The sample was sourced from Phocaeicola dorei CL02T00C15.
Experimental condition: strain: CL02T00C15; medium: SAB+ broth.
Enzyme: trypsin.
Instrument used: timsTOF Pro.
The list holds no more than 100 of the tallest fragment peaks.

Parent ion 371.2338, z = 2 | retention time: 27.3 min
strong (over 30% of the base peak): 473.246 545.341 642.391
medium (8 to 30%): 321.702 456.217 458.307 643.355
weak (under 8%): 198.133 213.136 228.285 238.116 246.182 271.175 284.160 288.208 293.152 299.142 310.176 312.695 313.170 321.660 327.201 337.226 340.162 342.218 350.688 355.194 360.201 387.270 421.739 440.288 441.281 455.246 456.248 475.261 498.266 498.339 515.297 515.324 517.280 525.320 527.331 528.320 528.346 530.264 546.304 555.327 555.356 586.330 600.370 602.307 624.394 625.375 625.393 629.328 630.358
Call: VPSAVLR - 99%
Modified residues: none
Calculated mass: 740.4545 Da
Stretches of unproven order: V5-R7
Fragment annotation:
271.175,y2-NH3+
284.160,b3+
312.695,y6-H2O++
321.702,y6++
327.201,a4+
355.194,b4+
387.270,y3+
441.281,y4-NH3+
458.307,y4+
527.331,y5-H2O+
545.341,y5+
642.391,y6+